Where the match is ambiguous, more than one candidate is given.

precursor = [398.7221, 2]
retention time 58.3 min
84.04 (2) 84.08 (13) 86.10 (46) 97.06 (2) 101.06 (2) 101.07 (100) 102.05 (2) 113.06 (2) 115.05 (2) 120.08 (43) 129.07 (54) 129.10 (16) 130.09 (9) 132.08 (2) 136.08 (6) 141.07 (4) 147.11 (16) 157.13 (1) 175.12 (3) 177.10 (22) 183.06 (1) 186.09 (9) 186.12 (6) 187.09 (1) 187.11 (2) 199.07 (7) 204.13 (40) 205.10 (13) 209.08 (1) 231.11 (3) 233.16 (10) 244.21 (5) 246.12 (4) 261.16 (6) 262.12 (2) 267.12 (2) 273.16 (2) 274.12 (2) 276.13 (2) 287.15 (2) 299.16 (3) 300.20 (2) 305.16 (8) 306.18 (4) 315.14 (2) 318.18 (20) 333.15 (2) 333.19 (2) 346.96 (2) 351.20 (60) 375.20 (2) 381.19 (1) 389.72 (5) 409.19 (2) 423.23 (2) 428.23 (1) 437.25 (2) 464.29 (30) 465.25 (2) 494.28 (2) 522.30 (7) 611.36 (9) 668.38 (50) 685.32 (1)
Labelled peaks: y1 +K (147.11), y2 +G (204.13), y3 +F (351.20), y4 +I (464.29), y5 +F (611.36), y5++ (306.18), y6 +G (668.38), b2 +GA (129.07), b3 +G (186.09), b4 +F (333.15), y1-H2O (129.10), y1-NH3 (130.09), y2-H2O (186.12), y2-NH3 (187.11), y3-H2O (333.19), b4-H2O (315.14), b5-H2O (428.23), a2 (101.07), a4 (305.16), p-H2O++ (389.72), internal GF-CO (177.10), internal GF (205.10), internal FI-CO (233.16), internal FI (261.16), internal AGF (276.13), internal GFI (318.18), internal GFIF (465.25), immonium K-NH3 (84.08), immonium L/I (86.10), immonium F (120.08)
Best candidate: GAGFIFGK
Estimated confidence: 99%
Mods: none; Chemical formula: C39H57N9O9; Theoretical neutral mass: 795.4279 Da; Precursor mass error: +2.2 ppm; Intensity explained: 88%; Backbone bonds with an ion: 6 of 7; Neutral mass: 795.430 Da; Residues the ladder does not order: G1-A2

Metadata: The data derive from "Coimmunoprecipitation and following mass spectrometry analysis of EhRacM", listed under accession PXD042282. Taxon: Entamoeba histolytica HM-1:IMSS. Experimental condition: strain: HM-1:IMSS; material: trophozoites; genotype: HA-EhRacM overexpression; treatment: DSP crosslinking; medium: BIS medium; extract: anti-HA co-immunoprecipitation eluate. The protease here was trypsin. The instrument in this experiment was Orbitrap Fusion Lumos.